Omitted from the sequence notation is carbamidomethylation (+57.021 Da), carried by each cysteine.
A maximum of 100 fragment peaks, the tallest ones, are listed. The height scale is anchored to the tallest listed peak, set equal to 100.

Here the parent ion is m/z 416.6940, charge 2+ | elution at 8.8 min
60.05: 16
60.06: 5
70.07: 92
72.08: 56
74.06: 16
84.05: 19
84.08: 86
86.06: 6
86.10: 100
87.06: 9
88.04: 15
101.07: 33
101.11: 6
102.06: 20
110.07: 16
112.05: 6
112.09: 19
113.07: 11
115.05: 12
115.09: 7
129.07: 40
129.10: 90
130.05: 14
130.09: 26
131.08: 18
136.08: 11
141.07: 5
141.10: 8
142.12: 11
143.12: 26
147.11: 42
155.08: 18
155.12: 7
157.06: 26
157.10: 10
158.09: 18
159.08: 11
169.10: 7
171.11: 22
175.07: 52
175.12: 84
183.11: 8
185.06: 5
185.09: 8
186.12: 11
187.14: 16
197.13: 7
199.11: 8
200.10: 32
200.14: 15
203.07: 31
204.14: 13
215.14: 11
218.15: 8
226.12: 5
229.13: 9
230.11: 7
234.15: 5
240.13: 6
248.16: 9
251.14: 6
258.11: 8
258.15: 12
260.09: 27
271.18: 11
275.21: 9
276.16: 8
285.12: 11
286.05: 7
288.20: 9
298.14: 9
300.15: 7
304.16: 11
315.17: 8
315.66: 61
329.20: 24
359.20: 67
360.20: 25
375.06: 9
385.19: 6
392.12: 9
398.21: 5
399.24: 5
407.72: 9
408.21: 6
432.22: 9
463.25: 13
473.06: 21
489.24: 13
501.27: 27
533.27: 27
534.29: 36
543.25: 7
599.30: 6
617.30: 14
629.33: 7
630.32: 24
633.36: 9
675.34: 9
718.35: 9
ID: DSPTQER
Conf.: 95%
Formula: C32H53N11O15; Calculated mass: 831.3723 Da; Explained intensity: 29%; Bonds covered: 5 of 6; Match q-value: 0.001; Observed mass: 831.373 Da
Peak identities:
S immonium	60.05
P immonium	70.07
T immonium	74.06
E-H2O immonium	84.05
a1	88.04
Q immonium	101.07
E immonium	102.06
R-NH3 immonium	112.09
y1-NH3	158.09
a2	175.07
y1	175.12
b2-H2O	185.06
b2	203.07
y2	304.16
y5++	315.66
y3	432.22
y4	533.27
y5	630.32

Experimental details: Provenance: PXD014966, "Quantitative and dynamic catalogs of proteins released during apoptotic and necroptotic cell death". Organism(s): Homo sapiens. Sample details: time: 1 h; method: label-free. Enzymatic digestion was performed using trypsin. Peptide fragmentation: HCD.